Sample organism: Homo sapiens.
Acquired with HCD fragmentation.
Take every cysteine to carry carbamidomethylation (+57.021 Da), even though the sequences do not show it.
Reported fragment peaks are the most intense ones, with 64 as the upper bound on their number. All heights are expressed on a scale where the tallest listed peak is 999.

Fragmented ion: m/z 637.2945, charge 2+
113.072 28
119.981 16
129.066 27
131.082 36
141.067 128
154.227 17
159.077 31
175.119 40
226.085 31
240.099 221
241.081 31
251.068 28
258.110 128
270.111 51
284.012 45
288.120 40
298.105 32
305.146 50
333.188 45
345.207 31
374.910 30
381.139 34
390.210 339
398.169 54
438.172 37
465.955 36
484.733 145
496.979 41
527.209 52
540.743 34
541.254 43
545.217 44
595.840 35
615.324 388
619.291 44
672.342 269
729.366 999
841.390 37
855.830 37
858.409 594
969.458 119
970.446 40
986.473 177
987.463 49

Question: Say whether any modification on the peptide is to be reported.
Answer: No, there is none to report.

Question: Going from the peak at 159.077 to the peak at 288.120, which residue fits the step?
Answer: Difference 129.043, in line with glutamate (E) (residue mass 129.043).

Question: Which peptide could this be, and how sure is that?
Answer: GTEQEGGPQGGTR, probability 99%

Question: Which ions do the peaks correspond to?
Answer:
y1	175.119
y3	333.188
y4	390.210
y6	615.324
y7	672.342
y8	729.366
y9	858.409
y10	986.473
b2	159.077
b3	288.120
b5	545.217
y9-NH3	841.390
y10-H2O++	484.733
b2-H2O	141.067
b3-H2O	270.111
b4-H2O	398.169
b5-H2O	527.209
a2	131.082
int. EQ-H2O	240.099
int. EQ	258.110